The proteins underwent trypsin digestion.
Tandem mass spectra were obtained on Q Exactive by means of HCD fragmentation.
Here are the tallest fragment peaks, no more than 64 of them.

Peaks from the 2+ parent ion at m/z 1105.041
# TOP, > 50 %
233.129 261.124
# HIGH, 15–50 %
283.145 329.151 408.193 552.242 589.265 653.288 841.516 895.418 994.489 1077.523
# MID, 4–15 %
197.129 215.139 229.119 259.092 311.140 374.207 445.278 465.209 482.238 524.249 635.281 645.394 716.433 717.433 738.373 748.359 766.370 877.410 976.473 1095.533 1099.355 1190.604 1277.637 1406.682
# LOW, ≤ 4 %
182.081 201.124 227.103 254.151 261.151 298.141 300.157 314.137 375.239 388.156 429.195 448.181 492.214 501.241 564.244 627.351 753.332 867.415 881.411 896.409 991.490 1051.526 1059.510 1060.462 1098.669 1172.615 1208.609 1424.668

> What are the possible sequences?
{"AIDDHTLEVTLSEPVPYFY": "99%"}

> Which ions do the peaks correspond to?
y1 at 182.081; int. PV at 197.129; int. VT at 201.124; int. TL at 215.139; int. EP at 227.103; int. ID at 229.119; int. PY-CO at 233.129; int. PY at 261.124; b3 at 300.157; y2-H2O at 311.140; int. SEP at 314.137; y2 at 329.151; int. PYF at 408.193; y3 at 492.214; a5 at 524.249; b5 at 552.242; y4 at 589.265; b6-H2O at 635.281; b6 at 653.288; b7-H2O at 748.359; b7 at 766.370; b8-H2O at 877.410; b8 at 895.418; y7-H2O at 896.409; b9-H2O at 976.473; b9 at 994.489; b10-H2O at 1077.523; b10 at 1095.533; b11-H2O at 1190.604; b11 at 1208.609; b12-H2O at 1277.637; b13-H2O at 1406.682; b13 at 1424.668

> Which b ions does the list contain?
b3, b5, b6, b7, b8, b9, b10, b11 and b13.